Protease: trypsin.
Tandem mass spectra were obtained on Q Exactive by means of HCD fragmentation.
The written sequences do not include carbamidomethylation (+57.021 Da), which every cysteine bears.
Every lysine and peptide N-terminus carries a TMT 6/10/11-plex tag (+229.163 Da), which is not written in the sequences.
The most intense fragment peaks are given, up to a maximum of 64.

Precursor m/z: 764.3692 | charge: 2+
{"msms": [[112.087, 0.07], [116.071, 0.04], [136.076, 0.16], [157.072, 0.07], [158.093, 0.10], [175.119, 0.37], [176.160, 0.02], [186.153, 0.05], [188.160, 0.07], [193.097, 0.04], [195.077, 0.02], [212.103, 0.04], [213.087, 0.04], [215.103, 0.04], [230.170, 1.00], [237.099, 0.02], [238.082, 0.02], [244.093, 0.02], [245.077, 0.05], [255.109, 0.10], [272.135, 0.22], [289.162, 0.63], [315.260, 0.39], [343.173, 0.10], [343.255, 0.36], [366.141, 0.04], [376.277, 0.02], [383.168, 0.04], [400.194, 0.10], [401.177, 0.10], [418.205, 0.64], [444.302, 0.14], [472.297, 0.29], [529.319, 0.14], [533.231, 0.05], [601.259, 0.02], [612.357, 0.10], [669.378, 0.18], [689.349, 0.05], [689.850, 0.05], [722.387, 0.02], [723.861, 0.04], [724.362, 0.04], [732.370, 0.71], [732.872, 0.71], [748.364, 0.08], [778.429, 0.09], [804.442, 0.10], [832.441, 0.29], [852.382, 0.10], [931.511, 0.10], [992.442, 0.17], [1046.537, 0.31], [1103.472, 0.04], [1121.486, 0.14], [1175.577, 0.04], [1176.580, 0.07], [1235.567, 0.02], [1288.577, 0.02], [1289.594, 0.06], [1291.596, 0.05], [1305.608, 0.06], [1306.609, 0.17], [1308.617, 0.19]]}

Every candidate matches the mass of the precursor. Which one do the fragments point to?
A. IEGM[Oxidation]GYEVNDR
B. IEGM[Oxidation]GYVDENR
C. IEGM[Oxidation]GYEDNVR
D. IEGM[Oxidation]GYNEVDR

(B)
The b and y ions that match come to 5 for A, 8 for B, 5 for C and 5 for D.

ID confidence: very high
Ion assignments: R-NH3 immonium = 112.087, Y immonium = 136.076, y1-NH3 = 158.093, y1 = 175.119, intact tag = 230.170, y2-NH3 = 272.135, y2 = 289.162, a1 = 315.260, b1 = 343.255, y3-H2O = 400.194, y3-NH3 = 401.177, y3 = 418.205, a2 = 444.302, b2 = 472.297, b3 = 529.319, y4 = 533.231, b4-CH4SO = 612.357, b5-CH4SO = 669.378, precursor-CH4SO++ = 732.370, precursor-CH4SO++ 13C = 732.872, b6-CH4SO = 832.441, y7 = 852.382, b7-CH4SO = 931.511, y9-CH4SO = 992.442, b8-CH4SO = 1046.537, y10-CH4SO = 1121.486, b9-CH4SO = 1175.577